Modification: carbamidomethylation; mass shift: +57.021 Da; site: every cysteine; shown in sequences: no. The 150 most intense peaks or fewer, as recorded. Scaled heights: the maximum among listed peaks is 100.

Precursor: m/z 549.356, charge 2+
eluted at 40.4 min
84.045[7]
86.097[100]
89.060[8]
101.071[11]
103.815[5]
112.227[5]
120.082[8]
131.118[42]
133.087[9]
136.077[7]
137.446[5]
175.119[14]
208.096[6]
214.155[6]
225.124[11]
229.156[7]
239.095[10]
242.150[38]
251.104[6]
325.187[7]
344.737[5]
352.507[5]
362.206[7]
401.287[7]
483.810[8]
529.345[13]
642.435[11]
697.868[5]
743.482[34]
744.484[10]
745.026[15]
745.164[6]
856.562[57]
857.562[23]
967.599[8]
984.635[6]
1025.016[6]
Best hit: LQLTLQLIR, 99%
Molecular formula: C50H92N14O13
Theoretical neutral mass: 1096.6968 Da
Bond coverage: 6 of 8
Precursor neutral mass: 1096.697 Da
Stretches of unproven order: L1-Q2
Identified fragments: 175.119 = y_1; 401.287 = y_3; 529.345 = y_4; 642.435 = y_5; 743.482 = y_6; 856.562 = y_7; 242.150 = b_2; 967.599 = y_8-NH3; 483.810 = y_8-H2O^2+; 225.124 = b_2-NH3; 214.155 = a_2; 84.045 = imm. Q-NH3; 86.097 = imm. L/I; 101.071 = imm. Q; 744.484 = y_6 isotope; 857.562 = y_7 isotope

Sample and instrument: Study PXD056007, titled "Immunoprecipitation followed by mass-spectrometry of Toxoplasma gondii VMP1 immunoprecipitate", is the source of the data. This one is from Toxoplasma gondii RH. Sample conditions: strain: RH TIR1; material: tachyzoites grown in human foreskin fibroblasts; genotype: VMP1 auxin-inducible degron, HA-tagged; treatment: no auxin (IAA); time: 48 h post-infection; extract: anti-HA immunoprecipitate. Digestion protease: trypsin. The spectra come from Q Exactive HF, and fragmentation was by HCD.